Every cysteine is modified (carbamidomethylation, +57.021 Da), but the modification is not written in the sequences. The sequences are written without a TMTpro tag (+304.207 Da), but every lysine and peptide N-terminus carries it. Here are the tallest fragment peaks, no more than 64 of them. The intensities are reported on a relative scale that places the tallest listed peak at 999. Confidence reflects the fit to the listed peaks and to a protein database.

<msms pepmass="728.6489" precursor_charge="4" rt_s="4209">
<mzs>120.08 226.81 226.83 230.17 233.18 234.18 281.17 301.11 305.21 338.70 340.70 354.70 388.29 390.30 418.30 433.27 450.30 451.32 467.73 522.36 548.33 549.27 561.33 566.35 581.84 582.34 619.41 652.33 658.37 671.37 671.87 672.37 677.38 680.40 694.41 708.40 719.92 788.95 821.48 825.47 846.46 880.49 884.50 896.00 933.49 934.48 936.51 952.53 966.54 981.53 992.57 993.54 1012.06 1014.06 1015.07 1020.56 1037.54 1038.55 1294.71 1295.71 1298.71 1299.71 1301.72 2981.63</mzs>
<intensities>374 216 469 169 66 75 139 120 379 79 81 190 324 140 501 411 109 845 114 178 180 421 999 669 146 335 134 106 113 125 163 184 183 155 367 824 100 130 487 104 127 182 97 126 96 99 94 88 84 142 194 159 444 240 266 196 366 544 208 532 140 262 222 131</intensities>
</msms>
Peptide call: QQFLN[Deamidated]GQVDKYTWQDK 99%
Modifications: deamidation on N5; Chemical formula: C114[13C]21H206N26[15N]6O38; Explained intensity: 47%; Protein match: Lipopolysaccharide biosynthesis protein (rffA, Q6MLY2)
Annotated peaks: 120.08 -> imm F; 301.11 -> internal-N[Deamidated]GQ; 305.21 -> tag ion; 338.70 -> y(3)-H2O++; 433.27 -> b(1); 451.32 -> y(1); 548.33 -> y(2)-H2O; 561.33 -> b(2); 566.35 -> y(2); 677.38 -> y(3)-NH3; 680.40 -> a(3); 694.41 -> y(3); 708.40 -> b(3); 788.95 -> y(7)++; 821.48 -> b(4); 846.46 -> y(8)++; 880.49 -> y(4); 884.50 -> b(10)++; 896.00 -> y(9)++; 936.51 -> b(5); 981.53 -> y(5); 993.54 -> b(6); 1037.54 -> y(12)-NH3++

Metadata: Proteins were proteolysed with trypsin. Tandem mass spectra were obtained on Orbitrap Fusion Lumos.